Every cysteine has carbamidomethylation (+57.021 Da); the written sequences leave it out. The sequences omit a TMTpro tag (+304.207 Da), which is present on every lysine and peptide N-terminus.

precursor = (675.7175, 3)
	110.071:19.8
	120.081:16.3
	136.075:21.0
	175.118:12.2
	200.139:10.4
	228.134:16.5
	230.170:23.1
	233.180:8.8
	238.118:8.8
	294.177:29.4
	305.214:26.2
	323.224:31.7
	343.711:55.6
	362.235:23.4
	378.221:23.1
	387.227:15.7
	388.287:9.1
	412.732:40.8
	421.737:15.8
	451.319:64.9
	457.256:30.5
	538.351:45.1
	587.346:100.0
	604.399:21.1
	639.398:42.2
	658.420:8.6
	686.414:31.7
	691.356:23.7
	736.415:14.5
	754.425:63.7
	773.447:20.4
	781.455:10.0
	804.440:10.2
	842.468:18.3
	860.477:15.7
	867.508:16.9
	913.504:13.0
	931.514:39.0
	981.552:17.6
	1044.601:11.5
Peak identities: {"y1": 451.32, "y2": 538.35, "y3": 639.40, "y4": 754.43, "y5": 867.51, "y6": 981.55, "b1": 362.24, "b3": 587.35, "b4": 686.41, "b5": 773.45, "b6": 860.48, "b7": 931.51, "b8": 1044.60, "y4-H2O": 736.42, "b6-H2O": 842.47, "b7-H2O": 913.50, "a4": 658.42, "int(QV-CO)": 200.14, "int(QV)": 228.13, "cleaved tag": 305.21}
ID: GPQVSSALNLDTSK
Estimated confidence: firm, 99%
PTMs: only the fixed ones
Molecular formula: C75[13C]14H151N19[15N]4O29
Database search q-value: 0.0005
Source protein: Neuroblast differentiation-associated protein AHNAK (AHNAK, Q09666)
Protein positions: 5599-5612

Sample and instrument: Biological source: Homo sapiens. Digestion of the proteins employed trypsin. The spectra come from Orbitrap Exploris 480, and fragmentation was by HCD.